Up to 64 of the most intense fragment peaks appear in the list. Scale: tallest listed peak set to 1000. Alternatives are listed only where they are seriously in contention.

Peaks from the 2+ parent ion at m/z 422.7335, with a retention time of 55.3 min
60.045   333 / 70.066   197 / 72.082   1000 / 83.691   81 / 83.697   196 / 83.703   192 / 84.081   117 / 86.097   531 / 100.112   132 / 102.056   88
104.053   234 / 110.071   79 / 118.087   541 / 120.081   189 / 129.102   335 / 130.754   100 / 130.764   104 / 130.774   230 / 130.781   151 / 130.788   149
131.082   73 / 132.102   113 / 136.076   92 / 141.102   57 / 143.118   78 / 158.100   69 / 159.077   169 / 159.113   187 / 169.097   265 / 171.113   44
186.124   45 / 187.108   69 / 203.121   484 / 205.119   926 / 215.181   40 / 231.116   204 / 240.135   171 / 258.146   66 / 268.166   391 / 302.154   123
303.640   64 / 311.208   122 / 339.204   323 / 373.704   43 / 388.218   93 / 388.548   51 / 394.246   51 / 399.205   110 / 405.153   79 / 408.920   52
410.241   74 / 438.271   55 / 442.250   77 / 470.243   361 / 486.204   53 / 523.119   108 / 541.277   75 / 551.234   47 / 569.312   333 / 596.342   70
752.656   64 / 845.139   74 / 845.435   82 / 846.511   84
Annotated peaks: 60.045 -> S immonium, 70.066 -> P immonium, 72.082 -> V immonium, 104.053 -> M immonium, 118.087 -> y1, 131.082 -> internal AS-CO, 141.102 -> internal AP-CO, 143.118 -> internal VA-CO, 159.077 -> internal AS, 169.097 -> internal AP, 171.113 -> internal VA, 187.108 -> y2-H2O, 203.121 -> a2, 205.119 -> y2, 231.116 -> b2, 240.135 -> internal APA, 258.146 -> y3-H2O, 268.166 -> internal VAP, 302.154 -> b3, 339.204 -> internal VAPA, 399.205 -> b4, 442.250 -> a5, 470.243 -> b5, 569.312 -> b6, 596.342 -> y7-H2O
Rank 1: MVAPAVASV, confident
Modifications: none; Theoretical neutral mass: 843.4524 Da; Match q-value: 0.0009; From protein: Transcription factor Jun (JUN, P05412); Measured neutral mass: 843.452 Da; Order not shown by the fragments: M1-V2

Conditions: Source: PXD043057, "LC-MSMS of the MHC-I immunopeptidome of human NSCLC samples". The biological material was derived from Homo sapiens. Conditions of this sample: material: lung tumor tissue; clinical group: non-small cell lung carcinoma; extract: MHC class I immunoprecipitation (W6/32), eluted peptides. The peptides went into the measurement without being digested by a protease. Acquired on orbitrap.